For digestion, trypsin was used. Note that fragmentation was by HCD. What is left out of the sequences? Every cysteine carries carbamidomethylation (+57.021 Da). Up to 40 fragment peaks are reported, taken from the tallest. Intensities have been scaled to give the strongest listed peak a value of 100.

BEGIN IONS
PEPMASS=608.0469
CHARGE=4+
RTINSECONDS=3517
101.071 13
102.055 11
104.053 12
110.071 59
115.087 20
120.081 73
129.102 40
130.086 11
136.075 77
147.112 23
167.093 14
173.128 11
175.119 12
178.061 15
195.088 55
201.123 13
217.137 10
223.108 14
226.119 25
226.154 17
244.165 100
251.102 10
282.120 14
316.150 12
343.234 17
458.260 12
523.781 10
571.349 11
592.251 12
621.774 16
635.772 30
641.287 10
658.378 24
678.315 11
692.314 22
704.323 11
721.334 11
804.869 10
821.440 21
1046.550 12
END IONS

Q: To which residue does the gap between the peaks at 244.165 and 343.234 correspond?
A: Difference 99.069, in line with valine (V) (residue mass 99.068).

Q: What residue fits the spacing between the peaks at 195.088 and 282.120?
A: The step is 87.032; serine (S) has residue mass 87.032 and matches it.

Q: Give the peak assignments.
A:
244.165 → y2
136.075 → imm. Y
120.081 → imm. F
110.071 → imm. H
195.088 → b2
129.102 → y1-H2O
635.772 → b11^2+
226.119 → internal-PQ
658.378 → y6
147.112 → y1
692.314 → b12^2+
821.440 → y7
343.234 → y3
226.154 → y2-H2O
282.120 → b3
223.108 → internal-SY-CO
167.093 → a2
101.071 → imm. Q
201.123 → internal-SL
458.260 → y4
316.150 → internal-SLD
592.251 → b5
1046.550 → y9
102.055 → imm. E
704.323 → internal-PQYSLD
173.128 → internal-SL-CO
130.086 → y1-NH3
571.349 → y5
523.781 → y9^2+
251.102 → internal-SY
804.869 → b14^2+

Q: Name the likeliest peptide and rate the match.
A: GHSYFAGFEHHIPQYSLDVPK - firm

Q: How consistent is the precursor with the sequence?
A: The expected m/z is 608.0473, making the error -0.6 ppm.

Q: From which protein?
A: Cilia- and flagella-associated protein 65 (CFAP65, Q6ZU64), residues 763 to 783.

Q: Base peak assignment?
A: At m/z 244.165: y2, corresponding to the last 2 residues (PK), charge 1+.

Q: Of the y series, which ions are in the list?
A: y1, y2, y3, y4, y5, y6, y7 and y9.